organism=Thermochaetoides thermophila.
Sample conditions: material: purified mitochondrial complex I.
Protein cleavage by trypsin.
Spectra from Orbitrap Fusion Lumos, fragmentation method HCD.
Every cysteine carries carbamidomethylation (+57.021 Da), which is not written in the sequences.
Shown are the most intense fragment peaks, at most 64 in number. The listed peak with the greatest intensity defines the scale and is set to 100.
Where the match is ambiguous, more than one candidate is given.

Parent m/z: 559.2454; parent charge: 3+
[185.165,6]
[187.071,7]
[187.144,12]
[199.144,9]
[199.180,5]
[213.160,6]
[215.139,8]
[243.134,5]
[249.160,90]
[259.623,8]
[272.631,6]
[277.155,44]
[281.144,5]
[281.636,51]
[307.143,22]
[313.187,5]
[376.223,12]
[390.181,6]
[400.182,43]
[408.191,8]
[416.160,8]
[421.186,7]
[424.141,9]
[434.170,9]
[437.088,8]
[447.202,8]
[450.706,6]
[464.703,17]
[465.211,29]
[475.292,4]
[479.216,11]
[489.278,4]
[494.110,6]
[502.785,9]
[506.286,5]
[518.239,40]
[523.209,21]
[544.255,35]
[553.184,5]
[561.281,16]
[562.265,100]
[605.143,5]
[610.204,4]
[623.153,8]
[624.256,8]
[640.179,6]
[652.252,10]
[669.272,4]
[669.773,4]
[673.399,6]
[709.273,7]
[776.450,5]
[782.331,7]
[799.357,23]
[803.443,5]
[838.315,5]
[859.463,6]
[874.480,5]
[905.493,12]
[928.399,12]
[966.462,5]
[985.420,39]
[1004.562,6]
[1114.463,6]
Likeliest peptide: YLVVNADEGEPGTCK with an aluminium ion in place of three protons (+23.958 Da); the site is not settled 90%
Protein match: NADH dehydrogenase [ubiquinone] flavoprotein 1, mitochondrial (CTHT_0040970, G0SA46)
Residues: 138-152
Neutral mass: 1674.714 Da
Matched peaks: 185.17 [internal LV-28]; 187.07 [internal EG]; 199.14 [internal VV]; 213.16 [internal LV]; 249.16 [a2]; 272.63 [y5-18^2]; 277.16 [b2]; 281.64 [y5^2]; 307.14 [y2]; 313.19 [internal VVN]; 376.22 [b3]; 390.18 [y3-18]; 408.19 [y3]; 416.16 [internal PGTC]; 424.14 [internal VNAD(al)]; 434.17 [y12^3]; 447.20 [y4-18]; 465.21 [y4]; 475.29 [b4]; 544.26 [y5-18]; 562.27 [y5]; 782.33 [b7-17]; 799.36 [b7]; 928.40 [b8]; 985.42 [b9]; 1114.46 [b10]